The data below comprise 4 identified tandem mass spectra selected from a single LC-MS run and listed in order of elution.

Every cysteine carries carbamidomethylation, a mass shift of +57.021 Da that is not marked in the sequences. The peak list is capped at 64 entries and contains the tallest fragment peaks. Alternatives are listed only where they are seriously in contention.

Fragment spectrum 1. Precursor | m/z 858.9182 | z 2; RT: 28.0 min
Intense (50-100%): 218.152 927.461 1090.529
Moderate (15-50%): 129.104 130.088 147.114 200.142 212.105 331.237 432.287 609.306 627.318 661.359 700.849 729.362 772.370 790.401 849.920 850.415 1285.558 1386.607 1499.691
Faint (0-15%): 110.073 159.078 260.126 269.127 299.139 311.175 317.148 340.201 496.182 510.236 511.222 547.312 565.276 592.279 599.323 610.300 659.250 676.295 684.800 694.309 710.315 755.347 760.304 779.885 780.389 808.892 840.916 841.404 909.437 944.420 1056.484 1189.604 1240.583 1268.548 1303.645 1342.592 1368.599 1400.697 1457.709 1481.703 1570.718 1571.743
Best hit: TGTGPNVYHENDTIAK
Posterior probability: 0.99
Interpreted peaks: 110.073 [immonium H]; 129.104 [y_1-18]; 130.088 [y_1-17]; 147.114 [y_1]; 159.078 [b_2]; 200.142 [y_2-18]; 212.105 [int(PN)]; 218.152 [y_2]; 260.126 [b_3]; 269.127 [int(GPN)]; 299.139 [b_4-18]; 311.175 [int(PNV)]; 317.148 [b_4]; 331.237 [y_3]; 432.287 [y_4]; 496.182 [int(HEND)]; 510.236 [b_6-18]; 511.222 [b_6-17]; 547.312 [y_5]; 599.323 [a_7]; 609.306 [b_7-18]; 627.318 [b_7]; 661.359 [y_6]; 684.800 [b_13-18^2+]; 700.849 [y_12^2+]; 729.362 [y_13^2+]; 772.370 [b_8-18]; 779.885 [y_14^2+]; 780.389 [y_14^2+ M+1]; 790.401 [y_7]; 849.920 [precursor-18^2+]; 850.415 [precursor-17^2+]; 909.437 [b_9-18]; 927.461 [y_8]; 1056.484 [b_10]; 1090.529 [y_9]; 1189.604 [y_10]; 1285.558 [b_12]; 1303.645 [y_11]; 1368.599 [b_13-18]; 1386.607 [b_13]; 1400.697 [y_12]; 1457.709 [y_13]; 1499.691 [b_14]; 1570.718 [b_15]

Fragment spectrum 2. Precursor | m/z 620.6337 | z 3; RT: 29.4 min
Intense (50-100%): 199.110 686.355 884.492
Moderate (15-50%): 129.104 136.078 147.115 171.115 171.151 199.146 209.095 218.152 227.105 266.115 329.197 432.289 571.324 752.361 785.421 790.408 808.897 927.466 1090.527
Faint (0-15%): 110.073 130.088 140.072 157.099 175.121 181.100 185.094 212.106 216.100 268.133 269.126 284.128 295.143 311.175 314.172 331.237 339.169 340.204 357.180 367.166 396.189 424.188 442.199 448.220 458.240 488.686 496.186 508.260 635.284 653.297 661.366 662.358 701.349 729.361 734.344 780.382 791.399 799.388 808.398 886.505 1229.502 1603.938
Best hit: (ac)-TTGTGPNVYHENDTIAK
Posterior probability: 0.99
Interpreted peaks: 110.073 [immonium H]; 129.104 [y_1-18]; 130.088 [y_1-17]; 136.078 [immonium Y]; 147.115 [y_1]; 216.100 [int(GTG)]; 218.152 [y_2]; 227.105 [b_2-18]; 269.126 [int(GPN)]; 284.128 [b_3-18]; 311.175 [int(PNV)]; 331.237 [y_3]; 432.289 [y_4]; 442.199 [b_5-18]; 496.186 [int(HEND)]; 653.297 [b_7-18]; 661.366 [y_6]; 729.361 [y_13^2+]; 752.361 [b_8-18]; 790.408 [y_7]; 799.388 [y_15-18^2+]; 808.398 [y_15^2+]; 927.466 [y_8]; 1090.527 [y_9]

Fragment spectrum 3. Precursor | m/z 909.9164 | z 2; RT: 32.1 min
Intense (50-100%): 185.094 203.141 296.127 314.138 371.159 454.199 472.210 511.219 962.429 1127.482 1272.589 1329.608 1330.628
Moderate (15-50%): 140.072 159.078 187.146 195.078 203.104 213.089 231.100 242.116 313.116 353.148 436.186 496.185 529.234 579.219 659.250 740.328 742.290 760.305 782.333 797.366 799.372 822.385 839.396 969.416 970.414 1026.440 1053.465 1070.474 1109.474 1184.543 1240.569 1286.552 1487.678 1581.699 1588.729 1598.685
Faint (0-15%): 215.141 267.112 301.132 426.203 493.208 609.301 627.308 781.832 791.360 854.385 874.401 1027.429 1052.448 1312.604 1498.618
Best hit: ETTGTGPNVYHENDTIA
Posterior probability: 0.99
Interpreted peaks: 159.078 [int(TG)]; 187.146 [int(TI-28)]; 203.104 [a_2]; 203.141 [y_2]; 213.089 [b_2-18]; 215.141 [int(TI)]; 231.100 [b_2]; 267.112 [int(HE)]; 301.132 [int(YH)]; 314.138 [b_3-18]; 371.159 [b_4-18]; 472.210 [b_5-18]; 529.234 [b_6-18]; 740.328 [b_8-18]; 782.333 [y_7-17]; 799.372 [y_7]; 839.396 [b_9-18]; 962.429 [y_8]; 1272.589 [y_11]; 1286.552 [b_12]; 1312.604 [y_12-17]; 1329.608 [y_12]; 1487.678 [y_14]; 1498.618 [b_14-17]; 1588.729 [y_15]; 1598.685 [b_15-18]

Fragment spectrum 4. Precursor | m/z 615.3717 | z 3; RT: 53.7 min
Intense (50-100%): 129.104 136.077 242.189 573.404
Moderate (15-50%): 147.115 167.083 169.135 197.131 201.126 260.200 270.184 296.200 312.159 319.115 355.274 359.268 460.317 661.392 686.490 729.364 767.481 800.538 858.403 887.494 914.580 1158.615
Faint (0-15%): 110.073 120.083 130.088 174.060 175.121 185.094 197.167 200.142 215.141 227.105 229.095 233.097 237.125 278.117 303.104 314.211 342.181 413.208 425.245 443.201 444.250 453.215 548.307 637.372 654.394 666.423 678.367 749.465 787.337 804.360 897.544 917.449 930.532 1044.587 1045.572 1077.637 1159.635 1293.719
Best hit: LKIPVDTYNNILTVLK
Posterior probability: 0.99
Interpreted peaks: 129.104 [y_1-18]; 130.088 [y_1-17]; 136.077 [immonium Y]; 147.115 [y_1]; 169.135 [b_3-18^2+]; 197.131 [int(PV)]; 201.126 [int(TV)]; 215.141 [int(LT)]; 229.095 [int(NN)]; 242.189 [b_2]; 260.200 [y_2]; 278.117 [int(YN)]; 296.200 [int(LTV-18)]; 312.159 [int(PVD)]; 314.211 [int(LTV)]; 342.181 [int(NNI)]; 355.274 [b_3]; 359.268 [y_3]; 413.208 [int(PVDT)]; 425.245 [int(IPVD)]; 460.317 [y_4]; 573.404 [y_5]; 666.423 [b_6]; 686.490 [y_6]; 749.465 [b_7-18]; 767.481 [b_7]; 800.538 [y_7]; 897.544 [y_8-17]; 914.580 [y_8]; 930.532 [b_8]; 1044.587 [b_9]; 1077.637 [y_9]; 1158.615 [b_10]; 1293.719 [y_11]

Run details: Sample organism: Homo sapiens. Peptide fragmentation: HCD.